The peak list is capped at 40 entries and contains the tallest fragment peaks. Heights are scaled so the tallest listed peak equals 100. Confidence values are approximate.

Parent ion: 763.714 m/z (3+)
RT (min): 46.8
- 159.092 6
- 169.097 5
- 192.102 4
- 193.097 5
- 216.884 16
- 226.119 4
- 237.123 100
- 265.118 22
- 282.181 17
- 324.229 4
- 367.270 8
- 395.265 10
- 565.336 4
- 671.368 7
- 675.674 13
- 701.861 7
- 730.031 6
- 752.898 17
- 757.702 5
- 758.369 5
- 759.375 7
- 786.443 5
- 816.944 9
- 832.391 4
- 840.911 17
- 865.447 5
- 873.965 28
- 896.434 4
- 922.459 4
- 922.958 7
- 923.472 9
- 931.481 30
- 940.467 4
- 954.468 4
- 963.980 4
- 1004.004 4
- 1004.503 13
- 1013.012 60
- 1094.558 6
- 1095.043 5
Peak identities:
y7 786.44
y13^2+ 671.37
y14^2+ 752.90
y15^2+ 816.94
y16^2+ 873.97
y17^2+ 931.48
y18^2+ 1013.01
y18^3+ 675.67
y19^2+ 1094.56
y19^3+ 730.03
b2 265.12
y16-NH3^2+ 865.45
y17-NH3^2+ 922.96
y18-H2O^2+ 1004.00
y18-NH3^2+ 1004.50
a2 237.12
parent-H2O^3+ 757.70
Sequence: TYYDNKYGLGGRDRGIDNLV
Probability: 0.90
Lower-ranked matches: none found
Mods: none
Theoretical neutral mass: 2288.1186 Da
Matched intensity: 68%
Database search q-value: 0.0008
Source protein: Uncharacterized protein (HERILL_LOCUS7870, A0A7R8UQ69)
Protein positions: 349-368
Neutral mass: 2288.120 Da
Order taken from the database: G8-D13, R14-V20

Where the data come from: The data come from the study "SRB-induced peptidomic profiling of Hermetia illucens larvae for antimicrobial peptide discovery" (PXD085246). Sample organism: Hermetia illucens. Conditions of this sample: material: whole larvae; time: fifth-instar larvae, 24 h after challenge; treatment: untreated control; extract: 8 M urea lysate, ultrafiltration filtrate (peptides). The spectra come from peptides that were not subjected to protease digestion. Measured on Q Exactive HF-X (HCD).